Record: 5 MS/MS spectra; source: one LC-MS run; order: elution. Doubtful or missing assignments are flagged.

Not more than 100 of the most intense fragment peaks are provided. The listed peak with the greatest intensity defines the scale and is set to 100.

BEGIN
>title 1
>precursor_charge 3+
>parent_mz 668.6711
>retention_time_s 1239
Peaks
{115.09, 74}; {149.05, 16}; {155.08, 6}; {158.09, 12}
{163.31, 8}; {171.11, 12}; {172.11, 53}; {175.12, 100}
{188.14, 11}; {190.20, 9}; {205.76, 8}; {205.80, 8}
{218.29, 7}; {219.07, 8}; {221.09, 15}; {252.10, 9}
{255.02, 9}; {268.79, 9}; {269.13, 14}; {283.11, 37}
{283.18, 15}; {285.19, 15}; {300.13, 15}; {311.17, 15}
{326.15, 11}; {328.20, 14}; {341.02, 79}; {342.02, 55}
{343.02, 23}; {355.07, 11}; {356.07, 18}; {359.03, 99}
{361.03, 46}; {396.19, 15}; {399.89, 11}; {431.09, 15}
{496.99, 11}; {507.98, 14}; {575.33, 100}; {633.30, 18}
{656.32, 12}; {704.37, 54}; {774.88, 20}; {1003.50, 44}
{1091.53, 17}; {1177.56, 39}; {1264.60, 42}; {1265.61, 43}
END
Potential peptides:
- LGR[+0.9840]QGNLSSSGNQEGSQKR (55%)
- LGRQ[+0.9840]GNLSSSGNQEGSQKR (40%)
Ions assigned (top candidate): y1+ +R 175.12; y5+ 575.33; y6+ +E 704.37; y9+ +GNQ 1003.50; y11+ +SS 1177.56; y12+ +S 1264.60; y15++ +GNL 774.88; b2+ +LG 171.11; b3+ +R[+0.9840] 328.20; y1-NH3+ 158.09; b3-NH3+ 311.17; int(QGN) 300.13; y12+ isotope 1265.61

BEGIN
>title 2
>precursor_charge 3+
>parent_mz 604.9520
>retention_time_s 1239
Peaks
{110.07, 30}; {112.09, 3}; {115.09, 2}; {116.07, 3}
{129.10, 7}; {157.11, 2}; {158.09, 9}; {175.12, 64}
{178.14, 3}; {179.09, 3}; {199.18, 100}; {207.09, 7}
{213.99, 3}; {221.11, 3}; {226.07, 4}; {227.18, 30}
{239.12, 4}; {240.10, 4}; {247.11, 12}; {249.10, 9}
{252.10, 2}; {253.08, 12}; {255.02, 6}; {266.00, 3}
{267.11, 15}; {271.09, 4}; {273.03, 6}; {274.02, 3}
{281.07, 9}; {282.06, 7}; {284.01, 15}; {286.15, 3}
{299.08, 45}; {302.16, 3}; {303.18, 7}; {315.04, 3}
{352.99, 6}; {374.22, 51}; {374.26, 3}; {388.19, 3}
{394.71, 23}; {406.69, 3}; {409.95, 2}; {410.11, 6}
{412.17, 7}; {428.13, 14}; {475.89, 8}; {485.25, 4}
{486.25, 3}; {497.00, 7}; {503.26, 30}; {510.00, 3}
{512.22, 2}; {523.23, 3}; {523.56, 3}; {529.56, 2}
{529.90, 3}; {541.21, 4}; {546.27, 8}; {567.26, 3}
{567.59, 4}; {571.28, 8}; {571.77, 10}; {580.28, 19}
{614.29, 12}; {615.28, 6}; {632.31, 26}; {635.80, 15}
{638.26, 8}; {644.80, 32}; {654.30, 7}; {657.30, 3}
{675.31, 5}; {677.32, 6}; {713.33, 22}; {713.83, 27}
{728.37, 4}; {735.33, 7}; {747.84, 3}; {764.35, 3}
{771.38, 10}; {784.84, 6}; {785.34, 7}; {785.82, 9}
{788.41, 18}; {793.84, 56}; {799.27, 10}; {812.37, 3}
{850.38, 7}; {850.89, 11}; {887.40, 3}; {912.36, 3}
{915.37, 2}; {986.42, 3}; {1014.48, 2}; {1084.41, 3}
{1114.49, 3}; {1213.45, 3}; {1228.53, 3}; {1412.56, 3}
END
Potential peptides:
- ILC[+57.0215]HEQ[+0.9840]QDREEAQR (55%)
- ILC[+57.0215]HEQQ[+0.9840]DREEAQR (40%)
Ions assigned (top candidate): y1+ +R 175.12; y2+ +Q 303.18; y3+ +A 374.22; y4+ +E 503.26; y5+ +E 632.31; y6+ +R 788.41; y6++ 394.71; y12++ 793.84; y13++ +L 850.38; y13+++ 567.26; b2+ +IL 227.18; y1-H2O+ 157.11; y1-NH3+ 158.09; y2-NH3+ 286.15; y4-H2O+ 485.25; y5-H2O+ 614.29; y5-NH3+ 615.28; y6-NH3+ 771.38; y9-H2O++ 571.77; y12-H2O++ 784.84; b6-H2O+ 764.35; a2+ 199.18; int(HE-CO) 239.12; int(HE-H2O) 249.10; int(HE) 267.11; Imm-H 110.07; Imm-R-NH3 112.09; y13+++ isotope 567.59; y12-H2O++ isotope 785.34; y13++ isotope 850.89

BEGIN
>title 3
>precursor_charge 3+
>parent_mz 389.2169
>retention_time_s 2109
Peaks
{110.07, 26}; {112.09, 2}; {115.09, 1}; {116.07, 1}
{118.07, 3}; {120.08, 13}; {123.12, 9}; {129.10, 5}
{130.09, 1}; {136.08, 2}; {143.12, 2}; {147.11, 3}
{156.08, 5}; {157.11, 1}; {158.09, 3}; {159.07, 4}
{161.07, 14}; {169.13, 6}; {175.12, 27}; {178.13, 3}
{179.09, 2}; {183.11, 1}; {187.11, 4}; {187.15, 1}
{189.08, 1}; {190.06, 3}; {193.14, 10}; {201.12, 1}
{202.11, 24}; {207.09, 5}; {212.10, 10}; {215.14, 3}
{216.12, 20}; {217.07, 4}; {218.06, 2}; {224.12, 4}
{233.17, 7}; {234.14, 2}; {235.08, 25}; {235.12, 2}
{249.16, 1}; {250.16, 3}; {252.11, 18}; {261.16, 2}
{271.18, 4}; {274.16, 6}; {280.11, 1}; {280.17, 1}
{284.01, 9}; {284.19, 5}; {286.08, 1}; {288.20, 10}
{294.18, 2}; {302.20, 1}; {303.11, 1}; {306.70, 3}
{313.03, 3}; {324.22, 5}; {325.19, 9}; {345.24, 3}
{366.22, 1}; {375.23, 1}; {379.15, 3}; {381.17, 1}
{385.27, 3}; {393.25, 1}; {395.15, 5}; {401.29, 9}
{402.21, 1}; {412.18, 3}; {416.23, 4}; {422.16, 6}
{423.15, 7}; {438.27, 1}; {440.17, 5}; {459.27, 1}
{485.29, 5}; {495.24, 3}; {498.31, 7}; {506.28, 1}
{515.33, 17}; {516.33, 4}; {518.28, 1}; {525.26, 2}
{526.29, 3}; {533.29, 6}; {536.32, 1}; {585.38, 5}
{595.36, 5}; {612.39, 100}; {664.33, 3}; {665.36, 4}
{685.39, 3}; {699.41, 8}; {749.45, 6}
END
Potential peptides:
- [+42.0106]-LFNHPNILR (90%)
Ions assigned: y1+ +R 175.12; y2+ +L 288.20; y3+ +I 401.29; y4+ +N 515.33; y5+ +P 612.39; y5++ 306.70; y6+ +H 749.45; y6++ 375.23; y1-H2O+ 157.11; y1-NH3+ 158.09; y2-NH3+ 271.18; y4-NH3+ 498.31; y5-NH3+ 595.36; int(PNI) 325.19; int(PNIL) 438.27; Imm-H 110.07; Imm-R-NH3 112.09; Imm-F 120.08

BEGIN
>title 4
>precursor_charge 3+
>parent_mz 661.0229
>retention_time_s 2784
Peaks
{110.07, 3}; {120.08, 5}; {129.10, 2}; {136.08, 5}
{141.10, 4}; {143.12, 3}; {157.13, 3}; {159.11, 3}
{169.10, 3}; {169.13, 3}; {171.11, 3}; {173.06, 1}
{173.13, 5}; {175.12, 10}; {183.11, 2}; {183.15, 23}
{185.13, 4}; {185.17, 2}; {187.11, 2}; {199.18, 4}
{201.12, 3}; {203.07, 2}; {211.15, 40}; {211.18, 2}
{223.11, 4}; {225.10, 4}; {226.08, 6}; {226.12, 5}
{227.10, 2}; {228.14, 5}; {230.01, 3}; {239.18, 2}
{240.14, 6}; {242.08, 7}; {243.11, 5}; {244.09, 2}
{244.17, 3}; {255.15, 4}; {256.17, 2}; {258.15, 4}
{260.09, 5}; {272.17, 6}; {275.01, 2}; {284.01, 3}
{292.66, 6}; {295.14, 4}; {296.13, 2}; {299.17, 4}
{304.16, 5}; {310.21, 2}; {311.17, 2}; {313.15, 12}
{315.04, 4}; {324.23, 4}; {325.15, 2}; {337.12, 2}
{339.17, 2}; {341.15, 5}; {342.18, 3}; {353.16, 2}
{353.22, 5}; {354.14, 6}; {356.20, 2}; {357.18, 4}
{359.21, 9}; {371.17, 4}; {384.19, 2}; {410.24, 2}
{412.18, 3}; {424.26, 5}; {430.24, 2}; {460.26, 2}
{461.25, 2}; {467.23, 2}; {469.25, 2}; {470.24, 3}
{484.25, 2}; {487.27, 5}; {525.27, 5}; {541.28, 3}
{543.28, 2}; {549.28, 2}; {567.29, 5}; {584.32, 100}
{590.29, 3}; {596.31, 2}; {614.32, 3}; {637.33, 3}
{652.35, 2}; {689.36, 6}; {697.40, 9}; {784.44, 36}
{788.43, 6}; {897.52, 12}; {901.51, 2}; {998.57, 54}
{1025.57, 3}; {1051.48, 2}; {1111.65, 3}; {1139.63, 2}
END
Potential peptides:
- GDSVALAVQ[+0.9840]NQLSIPQSPR (60%)
- GDSVALAVQNQLSIPQSPR at M+1 (30%)
- GDSVALAVQN[+0.9840]QLSIPQSPR (5%)
Ions assigned (top candidate): y1+ +R 175.12; y2+ +P 272.17; y3+ +S 359.21; y4+ +Q 487.27; y5+ +P 584.32; y5++ 292.66; y6+ +I 697.40; y7+ +S 784.44; y8+ +L 897.52; y10+ +NQ 1139.63; b2+ +GD 173.06; b3+ +S 260.09; b6+ +VAL 543.28; b7+ +A 614.32; y2-NH3+ 255.15; y3-NH3+ 342.18; y4-H2O+ 469.25; y4-NH3+ 470.24; y5-NH3+ 567.29; b3-H2O+ 242.08; b4-H2O+ 341.15; b5-H2O+ 412.18; b6-H2O+ 525.27; b7-H2O+ 596.31; int(VA-CO) 143.12; int(AL-CO) 157.13; int(SV-CO) 159.11; int(SV-H2O) 169.10; int(VA) 171.11; int(LS-CO) 173.13; int(LS-H2O) 183.11; int(IP-CO) 183.15; int(AL) 185.13; int(SV) 187.11; int(LS) 201.12; int(DS) 203.07; int(IP) 211.15; int(PQ) 226.12; int(SVA-H2O) 240.14; int(NQ) 243.11; int(Q[+0.9840]N) 244.09; int(ALA) 256.17; int(SVA) 258.15; int(PQS-H2O) 295.14; int(PQS) 313.15; int(NQL) 356.20

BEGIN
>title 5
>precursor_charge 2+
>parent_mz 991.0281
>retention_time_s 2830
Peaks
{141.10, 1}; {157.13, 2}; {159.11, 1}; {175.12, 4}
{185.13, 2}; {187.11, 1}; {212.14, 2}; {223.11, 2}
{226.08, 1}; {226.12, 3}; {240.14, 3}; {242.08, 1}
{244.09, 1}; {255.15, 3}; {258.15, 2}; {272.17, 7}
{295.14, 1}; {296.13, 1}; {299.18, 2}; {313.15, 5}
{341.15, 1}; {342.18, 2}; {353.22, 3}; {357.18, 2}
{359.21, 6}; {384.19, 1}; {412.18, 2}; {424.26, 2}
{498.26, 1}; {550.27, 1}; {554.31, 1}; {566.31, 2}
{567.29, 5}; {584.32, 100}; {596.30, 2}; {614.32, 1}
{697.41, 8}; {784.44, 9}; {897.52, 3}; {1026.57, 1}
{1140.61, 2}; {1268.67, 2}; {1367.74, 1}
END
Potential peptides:
- GDSVALAVQNQ[+0.9840]LSIPQSPR (90%)
- GDSVALAVQN[+0.9840]QLSIPQSPR (10%)
Ions assigned (top candidate): y1+ +R 175.12; y2+ +P 272.17; y3+ +S 359.21; y5+ +PQ 584.32; y6+ +I 697.41; y7+ +S 784.44; y8+ +L 897.52; y9+ +Q[+0.9840] 1026.57; y10+ +N 1140.61; y11+ +Q 1268.67; y12+ +V 1367.74; b7+ 614.32; y2-NH3+ 255.15; y3-NH3+ 342.18; y5-H2O+ 566.31; y5-NH3+ 567.29; b3-H2O+ 242.08; b4-H2O+ 341.15; b5-H2O+ 412.18; b7-H2O+ 596.30; int(AL-CO) 157.13; int(SV-CO) 159.11; int(AL) 185.13; int(SV) 187.11; int(PQ) 226.12; int(SVA-H2O) 240.14; int(NQ[+0.9840]) 244.09; int(SVA) 258.15; int(PQS-H2O) 295.14; int(AVQ) 299.18; int(PQS) 313.15; int(NQ[+0.9840]L) 357.18

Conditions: The sample originates from Homo sapiens. The proteins underwent trypsin digestion. The fragments were produced by HCD.